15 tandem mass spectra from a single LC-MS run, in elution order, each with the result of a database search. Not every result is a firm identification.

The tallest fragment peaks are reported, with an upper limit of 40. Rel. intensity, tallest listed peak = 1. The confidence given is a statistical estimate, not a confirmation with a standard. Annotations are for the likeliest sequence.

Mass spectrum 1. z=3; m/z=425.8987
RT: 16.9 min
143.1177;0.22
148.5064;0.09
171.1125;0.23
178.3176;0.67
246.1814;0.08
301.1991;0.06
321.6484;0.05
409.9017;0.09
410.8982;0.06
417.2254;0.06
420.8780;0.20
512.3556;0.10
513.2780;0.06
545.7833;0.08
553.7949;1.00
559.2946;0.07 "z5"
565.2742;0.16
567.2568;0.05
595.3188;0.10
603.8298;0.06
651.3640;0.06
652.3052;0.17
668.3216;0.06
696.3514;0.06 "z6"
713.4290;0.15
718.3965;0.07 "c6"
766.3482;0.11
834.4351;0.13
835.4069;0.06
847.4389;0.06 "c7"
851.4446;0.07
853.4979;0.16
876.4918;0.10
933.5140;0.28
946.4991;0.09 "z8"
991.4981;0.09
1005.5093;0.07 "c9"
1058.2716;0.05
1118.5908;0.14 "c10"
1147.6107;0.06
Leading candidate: ALEHIHETGLR
Posterior probability: 90%
Elemental formula: C55H90N18O17
Order not shown by the fragments: A1-E3, H4-I5, T8-G9

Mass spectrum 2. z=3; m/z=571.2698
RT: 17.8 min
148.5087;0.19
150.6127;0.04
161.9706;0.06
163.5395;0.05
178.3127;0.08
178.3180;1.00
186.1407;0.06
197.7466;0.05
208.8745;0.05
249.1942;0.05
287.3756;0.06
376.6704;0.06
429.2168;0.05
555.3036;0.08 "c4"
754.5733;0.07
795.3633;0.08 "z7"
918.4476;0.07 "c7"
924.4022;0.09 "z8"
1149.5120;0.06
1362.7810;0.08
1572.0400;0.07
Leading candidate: RAYFYAEQAHDGQR
Posterior probability: 60%

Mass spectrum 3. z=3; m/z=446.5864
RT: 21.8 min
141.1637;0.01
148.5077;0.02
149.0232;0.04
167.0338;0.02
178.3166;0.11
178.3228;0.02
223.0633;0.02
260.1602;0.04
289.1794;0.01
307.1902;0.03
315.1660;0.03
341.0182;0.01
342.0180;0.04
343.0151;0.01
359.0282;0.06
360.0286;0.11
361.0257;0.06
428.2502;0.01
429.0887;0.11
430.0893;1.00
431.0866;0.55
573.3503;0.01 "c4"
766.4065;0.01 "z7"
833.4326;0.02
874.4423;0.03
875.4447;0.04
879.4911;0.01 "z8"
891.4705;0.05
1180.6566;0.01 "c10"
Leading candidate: KQWLAGHLQTR
Posterior probability: 90%
Elemental formula: C60H96N20O15
Order not shown by the fragments: K1-W3, A5-T10

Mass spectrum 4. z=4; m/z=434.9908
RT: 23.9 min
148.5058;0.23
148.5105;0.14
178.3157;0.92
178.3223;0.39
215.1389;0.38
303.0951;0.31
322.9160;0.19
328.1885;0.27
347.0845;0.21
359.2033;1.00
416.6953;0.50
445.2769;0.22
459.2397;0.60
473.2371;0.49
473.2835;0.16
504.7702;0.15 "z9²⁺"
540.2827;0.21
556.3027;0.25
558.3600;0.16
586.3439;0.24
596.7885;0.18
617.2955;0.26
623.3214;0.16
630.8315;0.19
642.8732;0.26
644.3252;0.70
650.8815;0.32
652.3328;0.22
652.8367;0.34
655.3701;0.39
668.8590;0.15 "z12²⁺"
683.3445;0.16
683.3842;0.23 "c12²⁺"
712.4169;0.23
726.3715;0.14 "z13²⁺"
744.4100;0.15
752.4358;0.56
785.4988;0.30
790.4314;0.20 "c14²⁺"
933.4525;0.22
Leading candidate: LRDSQLGVDKVHDVR
Posterior probability: 90%
Elemental formula: C73H125N25O24
Order not shown by the fragments: L1-R2, S4-L6, G7-H12, D13-V14

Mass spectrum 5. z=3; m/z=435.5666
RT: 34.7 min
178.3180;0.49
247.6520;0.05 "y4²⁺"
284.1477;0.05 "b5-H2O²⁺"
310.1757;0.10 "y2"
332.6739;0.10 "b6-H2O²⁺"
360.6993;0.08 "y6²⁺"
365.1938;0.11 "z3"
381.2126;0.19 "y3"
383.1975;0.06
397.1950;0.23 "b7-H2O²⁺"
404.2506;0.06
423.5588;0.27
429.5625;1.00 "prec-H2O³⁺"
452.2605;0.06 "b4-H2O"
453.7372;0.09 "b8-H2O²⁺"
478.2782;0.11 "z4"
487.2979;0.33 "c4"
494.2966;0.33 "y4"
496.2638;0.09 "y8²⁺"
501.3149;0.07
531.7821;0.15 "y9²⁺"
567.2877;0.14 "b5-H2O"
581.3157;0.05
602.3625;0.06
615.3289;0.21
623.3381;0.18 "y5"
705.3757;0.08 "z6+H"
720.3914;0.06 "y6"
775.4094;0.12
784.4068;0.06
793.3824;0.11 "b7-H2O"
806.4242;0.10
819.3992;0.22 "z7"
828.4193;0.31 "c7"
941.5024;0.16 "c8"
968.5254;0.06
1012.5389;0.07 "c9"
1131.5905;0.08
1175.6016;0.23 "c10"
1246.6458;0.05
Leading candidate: EIARDPELAYK
Posterior probability: 99%
Elemental formula: C58H93N15O19
Order not shown by the fragments: E1-I2

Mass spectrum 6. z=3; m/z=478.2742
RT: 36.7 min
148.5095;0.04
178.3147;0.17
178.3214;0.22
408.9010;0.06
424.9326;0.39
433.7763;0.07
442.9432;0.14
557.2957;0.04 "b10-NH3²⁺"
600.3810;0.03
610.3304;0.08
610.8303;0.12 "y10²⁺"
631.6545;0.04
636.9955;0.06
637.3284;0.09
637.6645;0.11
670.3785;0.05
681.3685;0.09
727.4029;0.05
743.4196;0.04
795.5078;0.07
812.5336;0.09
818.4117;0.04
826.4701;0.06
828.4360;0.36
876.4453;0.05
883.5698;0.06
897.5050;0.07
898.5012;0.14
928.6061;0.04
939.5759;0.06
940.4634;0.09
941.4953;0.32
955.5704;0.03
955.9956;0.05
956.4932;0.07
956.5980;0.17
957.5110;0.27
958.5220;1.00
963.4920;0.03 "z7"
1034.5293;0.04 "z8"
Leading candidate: VLAVAVYNHYKR
Posterior probability: 90%
Elemental formula: C67H105N19O16
Order not shown by the fragments: V1-L2, A3-V4, V6-R12

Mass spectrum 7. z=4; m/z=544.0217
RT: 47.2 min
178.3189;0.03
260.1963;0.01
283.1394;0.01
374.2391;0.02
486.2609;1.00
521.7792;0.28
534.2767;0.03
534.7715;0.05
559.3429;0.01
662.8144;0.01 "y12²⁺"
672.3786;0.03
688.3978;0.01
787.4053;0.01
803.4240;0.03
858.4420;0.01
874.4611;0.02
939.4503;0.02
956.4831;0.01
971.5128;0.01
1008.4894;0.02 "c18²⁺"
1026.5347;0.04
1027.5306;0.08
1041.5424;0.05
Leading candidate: KLTQSYQEVQDHLADGANR
Posterior probability: 60%

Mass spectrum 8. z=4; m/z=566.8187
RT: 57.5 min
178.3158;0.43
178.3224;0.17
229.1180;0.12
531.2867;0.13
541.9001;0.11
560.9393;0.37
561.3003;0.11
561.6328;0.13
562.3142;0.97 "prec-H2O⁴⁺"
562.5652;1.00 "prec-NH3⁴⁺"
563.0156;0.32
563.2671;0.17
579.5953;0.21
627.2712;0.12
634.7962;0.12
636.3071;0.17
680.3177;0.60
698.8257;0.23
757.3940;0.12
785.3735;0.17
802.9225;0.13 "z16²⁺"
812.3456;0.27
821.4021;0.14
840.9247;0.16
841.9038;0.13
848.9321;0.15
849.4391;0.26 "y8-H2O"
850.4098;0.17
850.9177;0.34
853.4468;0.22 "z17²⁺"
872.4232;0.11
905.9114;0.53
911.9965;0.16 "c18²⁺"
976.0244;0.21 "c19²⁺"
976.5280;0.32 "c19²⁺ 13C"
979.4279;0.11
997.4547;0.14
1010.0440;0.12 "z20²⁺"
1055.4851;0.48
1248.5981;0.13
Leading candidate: TKTVITSDKAPAAIGTYSQAIK
Posterior probability: 60%

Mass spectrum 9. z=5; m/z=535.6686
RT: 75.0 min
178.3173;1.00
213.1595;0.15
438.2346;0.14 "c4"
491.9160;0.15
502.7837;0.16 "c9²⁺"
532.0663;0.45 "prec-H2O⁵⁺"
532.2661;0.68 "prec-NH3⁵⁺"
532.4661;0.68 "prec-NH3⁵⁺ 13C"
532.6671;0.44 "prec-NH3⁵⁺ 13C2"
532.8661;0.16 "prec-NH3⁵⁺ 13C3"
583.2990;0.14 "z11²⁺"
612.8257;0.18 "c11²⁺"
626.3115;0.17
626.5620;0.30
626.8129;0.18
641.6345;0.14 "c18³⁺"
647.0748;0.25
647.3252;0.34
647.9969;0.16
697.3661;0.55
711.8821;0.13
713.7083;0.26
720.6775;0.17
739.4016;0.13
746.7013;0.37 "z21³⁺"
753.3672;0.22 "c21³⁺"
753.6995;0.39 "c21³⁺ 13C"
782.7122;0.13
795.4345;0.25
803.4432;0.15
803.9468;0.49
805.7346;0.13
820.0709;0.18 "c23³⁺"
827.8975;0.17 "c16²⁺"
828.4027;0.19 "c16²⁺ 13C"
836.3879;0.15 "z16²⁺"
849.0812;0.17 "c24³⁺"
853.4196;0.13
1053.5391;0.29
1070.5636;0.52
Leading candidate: TATFMPKPLYGDNGSGMHVHVSISK
Posterior probability: 90%
Elemental formula: C118H184N32O35S2
Order not shown by the fragments: T1-F4, M5-L9, Y10-G11, D12-G14, S15-G16, M17-H18, V19-V21, S22-I23

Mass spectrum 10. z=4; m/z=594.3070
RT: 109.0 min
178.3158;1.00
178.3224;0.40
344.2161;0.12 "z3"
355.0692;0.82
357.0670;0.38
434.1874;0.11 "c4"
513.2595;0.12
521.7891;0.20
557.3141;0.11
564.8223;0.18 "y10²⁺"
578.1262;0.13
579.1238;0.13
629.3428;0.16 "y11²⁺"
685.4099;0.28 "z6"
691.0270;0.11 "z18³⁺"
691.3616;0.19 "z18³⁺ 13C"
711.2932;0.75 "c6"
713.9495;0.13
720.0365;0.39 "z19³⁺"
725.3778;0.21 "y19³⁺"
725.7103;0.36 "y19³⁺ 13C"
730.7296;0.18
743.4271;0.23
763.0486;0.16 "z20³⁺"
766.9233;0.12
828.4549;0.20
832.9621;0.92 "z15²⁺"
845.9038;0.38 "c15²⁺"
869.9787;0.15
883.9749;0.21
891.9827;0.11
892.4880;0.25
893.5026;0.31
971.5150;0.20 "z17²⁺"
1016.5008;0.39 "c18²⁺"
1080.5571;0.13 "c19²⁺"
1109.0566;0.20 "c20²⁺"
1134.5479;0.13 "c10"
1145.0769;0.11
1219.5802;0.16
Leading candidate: AESENYRPVAEAVQELLDKGR
Posterior probability: 99%
Elemental formula: C101H164N30O36
Order not shown by the fragments: N5-Y6, R7-A10, A12-E15, L16-D18

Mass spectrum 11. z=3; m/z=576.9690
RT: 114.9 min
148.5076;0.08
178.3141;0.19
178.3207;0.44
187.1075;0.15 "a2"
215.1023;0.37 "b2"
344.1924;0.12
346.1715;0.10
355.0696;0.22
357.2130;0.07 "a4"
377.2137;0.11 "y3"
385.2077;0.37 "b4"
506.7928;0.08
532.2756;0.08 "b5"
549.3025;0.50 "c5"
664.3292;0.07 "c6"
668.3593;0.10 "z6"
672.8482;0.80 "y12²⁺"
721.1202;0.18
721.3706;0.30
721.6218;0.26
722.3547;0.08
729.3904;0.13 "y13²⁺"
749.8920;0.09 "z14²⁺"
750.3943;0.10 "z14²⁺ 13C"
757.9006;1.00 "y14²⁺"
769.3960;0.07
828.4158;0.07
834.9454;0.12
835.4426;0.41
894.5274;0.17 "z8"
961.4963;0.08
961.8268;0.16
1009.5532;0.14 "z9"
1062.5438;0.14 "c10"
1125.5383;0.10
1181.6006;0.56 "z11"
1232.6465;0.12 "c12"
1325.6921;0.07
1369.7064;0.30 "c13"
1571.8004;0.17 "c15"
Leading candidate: DVGIFDGDLLAVHTTR
Posterior probability: 99%
Elemental formula: C76H121N21O25
Order not shown by the fragments: D1-V2, A11-V12

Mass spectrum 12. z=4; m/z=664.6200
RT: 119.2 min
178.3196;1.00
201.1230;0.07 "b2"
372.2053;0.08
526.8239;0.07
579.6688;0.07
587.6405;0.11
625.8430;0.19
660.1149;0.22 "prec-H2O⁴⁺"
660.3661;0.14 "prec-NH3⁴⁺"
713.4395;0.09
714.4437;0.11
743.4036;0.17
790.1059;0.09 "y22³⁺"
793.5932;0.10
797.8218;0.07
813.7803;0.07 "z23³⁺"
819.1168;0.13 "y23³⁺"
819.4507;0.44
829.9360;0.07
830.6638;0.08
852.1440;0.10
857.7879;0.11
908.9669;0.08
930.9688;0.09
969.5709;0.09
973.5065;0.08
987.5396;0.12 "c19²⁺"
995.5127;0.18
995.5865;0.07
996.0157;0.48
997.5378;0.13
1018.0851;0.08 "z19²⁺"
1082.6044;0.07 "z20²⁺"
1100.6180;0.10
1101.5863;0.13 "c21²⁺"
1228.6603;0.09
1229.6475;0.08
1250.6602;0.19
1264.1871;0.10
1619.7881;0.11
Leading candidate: SLSTSELTALVNKDEAVVVDIRPAK
Posterior probability: 90%
Elemental formula: C115H199N31O40
Order not shown by the fragments: S1-L2, T4-S5, L7-V19, D20-I21, R22-K25

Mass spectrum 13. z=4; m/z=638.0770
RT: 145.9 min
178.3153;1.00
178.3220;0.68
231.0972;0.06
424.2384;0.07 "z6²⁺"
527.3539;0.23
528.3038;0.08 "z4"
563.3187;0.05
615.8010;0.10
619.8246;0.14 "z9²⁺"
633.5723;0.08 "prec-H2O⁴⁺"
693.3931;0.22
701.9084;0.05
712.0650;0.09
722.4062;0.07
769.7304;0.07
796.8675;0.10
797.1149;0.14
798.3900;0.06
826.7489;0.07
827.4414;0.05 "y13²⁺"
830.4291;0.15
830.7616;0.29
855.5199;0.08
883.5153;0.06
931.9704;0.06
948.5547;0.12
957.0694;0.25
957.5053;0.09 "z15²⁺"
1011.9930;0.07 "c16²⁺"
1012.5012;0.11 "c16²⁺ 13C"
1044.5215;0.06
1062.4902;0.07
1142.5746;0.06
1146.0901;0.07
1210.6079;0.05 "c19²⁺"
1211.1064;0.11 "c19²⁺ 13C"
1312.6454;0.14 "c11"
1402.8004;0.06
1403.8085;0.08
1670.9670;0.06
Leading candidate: DQQFTYLGLQTLYDRYFIHK
Posterior probability: 90%
Elemental formula: C120H173N29O33
Order not shown by the fragments: D1-T5, Y6-L7, G8-T11, L12-D14, R15-Y16, F17-H19

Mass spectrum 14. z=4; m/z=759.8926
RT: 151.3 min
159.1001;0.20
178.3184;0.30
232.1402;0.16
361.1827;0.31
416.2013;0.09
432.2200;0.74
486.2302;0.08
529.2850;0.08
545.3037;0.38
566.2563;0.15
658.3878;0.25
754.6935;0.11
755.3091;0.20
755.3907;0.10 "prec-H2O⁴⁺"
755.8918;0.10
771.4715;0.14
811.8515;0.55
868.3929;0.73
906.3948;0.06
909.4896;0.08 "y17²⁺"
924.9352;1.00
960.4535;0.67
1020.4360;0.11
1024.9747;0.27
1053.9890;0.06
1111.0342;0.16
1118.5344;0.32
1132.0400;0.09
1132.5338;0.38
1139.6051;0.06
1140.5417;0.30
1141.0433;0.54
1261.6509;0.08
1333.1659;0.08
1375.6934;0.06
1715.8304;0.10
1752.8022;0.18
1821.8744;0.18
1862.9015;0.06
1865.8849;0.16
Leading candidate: IATAEYDGLGDISTLADPSVVAHLIETHK
Posterior probability: 60%
Apparently also in the isolation window: TGAGDFDPQNDDYLILLAEGR, 3+, precursor 760.70. Ions: y2 232.1402, y3 361.1827, y4 432.2200, y5 545.3037, y6 658.3878, y7 771.4715

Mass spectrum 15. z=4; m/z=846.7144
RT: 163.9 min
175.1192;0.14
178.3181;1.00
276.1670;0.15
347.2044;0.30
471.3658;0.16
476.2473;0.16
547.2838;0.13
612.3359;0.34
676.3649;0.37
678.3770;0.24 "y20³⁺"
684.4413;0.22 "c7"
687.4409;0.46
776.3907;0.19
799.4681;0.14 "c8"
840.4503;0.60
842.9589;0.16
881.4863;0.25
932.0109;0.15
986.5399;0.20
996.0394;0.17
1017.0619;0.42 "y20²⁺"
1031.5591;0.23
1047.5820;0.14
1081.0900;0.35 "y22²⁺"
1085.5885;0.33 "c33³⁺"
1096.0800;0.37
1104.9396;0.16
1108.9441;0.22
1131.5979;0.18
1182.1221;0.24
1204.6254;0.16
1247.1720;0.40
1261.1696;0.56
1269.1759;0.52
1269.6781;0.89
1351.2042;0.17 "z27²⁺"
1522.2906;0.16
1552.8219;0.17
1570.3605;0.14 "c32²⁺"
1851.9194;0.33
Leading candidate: VLLVANGDDVNIGAPVVAGATVVAEVISQGRHDK
Posterior probability: 60%
Apparently also in the isolation window: IKIVTDNGIVYMMGLLTQAEATR, 3+, precursor 846.46. Ions: y1 175.1192, y2 276.1670, y3 347.2044, y4 476.2473, y5 547.2838, y7 776.3907

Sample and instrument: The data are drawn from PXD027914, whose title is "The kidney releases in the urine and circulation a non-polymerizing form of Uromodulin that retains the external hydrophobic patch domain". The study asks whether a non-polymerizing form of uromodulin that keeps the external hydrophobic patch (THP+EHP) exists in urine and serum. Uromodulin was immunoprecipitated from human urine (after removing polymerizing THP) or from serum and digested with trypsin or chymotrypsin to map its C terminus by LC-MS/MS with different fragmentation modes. Recorded for this sample: organism: Homo sapiens; method: Orbitrap Fusion Lumos, trypsin digest, EThcD. Cleavage enzyme: trypsin. How were the ions fragmented? By EThcD.